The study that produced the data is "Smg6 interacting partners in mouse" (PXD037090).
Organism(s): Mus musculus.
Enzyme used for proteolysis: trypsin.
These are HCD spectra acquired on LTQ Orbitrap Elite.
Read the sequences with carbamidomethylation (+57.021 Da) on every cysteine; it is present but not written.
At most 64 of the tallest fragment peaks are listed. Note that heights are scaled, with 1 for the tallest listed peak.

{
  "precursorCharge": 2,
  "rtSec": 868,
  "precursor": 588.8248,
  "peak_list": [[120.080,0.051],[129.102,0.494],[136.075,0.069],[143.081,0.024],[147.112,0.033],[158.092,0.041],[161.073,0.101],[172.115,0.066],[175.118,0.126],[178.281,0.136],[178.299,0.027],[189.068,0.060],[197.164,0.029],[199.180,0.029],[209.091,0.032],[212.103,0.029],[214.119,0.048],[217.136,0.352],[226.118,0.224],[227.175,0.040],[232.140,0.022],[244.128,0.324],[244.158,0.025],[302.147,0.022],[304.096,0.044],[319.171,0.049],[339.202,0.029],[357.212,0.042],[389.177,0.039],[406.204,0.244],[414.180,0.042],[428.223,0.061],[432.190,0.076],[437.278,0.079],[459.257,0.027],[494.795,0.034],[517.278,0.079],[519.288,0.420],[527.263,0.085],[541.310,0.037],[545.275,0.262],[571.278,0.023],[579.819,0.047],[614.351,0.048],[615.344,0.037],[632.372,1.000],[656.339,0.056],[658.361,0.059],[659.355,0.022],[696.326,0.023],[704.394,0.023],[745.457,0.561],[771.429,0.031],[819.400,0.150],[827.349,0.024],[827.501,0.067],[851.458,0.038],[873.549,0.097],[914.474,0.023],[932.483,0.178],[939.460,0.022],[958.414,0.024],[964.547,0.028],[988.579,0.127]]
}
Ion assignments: {"158.092": "y1-NH3", "161.073": "a2", "175.118": "y1", "189.068": "b2", "199.180": "internal IL-CO", "227.175": "internal IL", "232.140": "y2", "244.128": "internal DK", "302.147": "y3-NH3", "304.096": "b3", "319.171": "y3", "357.212": "internal DKI", "389.177": "y4-NH3", "406.204": "y4", "414.180": "b4-H2O", "432.190": "b4", "437.278": "y8++", "494.795": "y9++", "517.278": "a5", "519.288": "y5", "527.263": "b5-H2O", "545.275": "b5", "579.819": "p-H2O++", "615.344": "y6-NH3", "632.372": "y6", "658.361": "b6", "745.457": "y7", "873.549": "y8", "988.579": "y9"}
Peptide matches:
1. GMDKILLSSGR (0.99)
Modifications: none
Elemental formula: C49H89N15O16S
Theoretical neutral mass: 1175.6332 Da
Precursor mass error: +1.5 ppm
Matched intensity: 62%
Protein match: T-complex protein 1 subunit beta (Cct2, P80314)
Protein's organism: Mus musculus
Neutral mass: 1175.635 Da
Another precursor seems to contribute: MIIYDLHGSK/2 at m/z 588.81, with y1 147.112, y4 428.223, y5 541.310, y6 656.339, y7 819.400, y8 932.483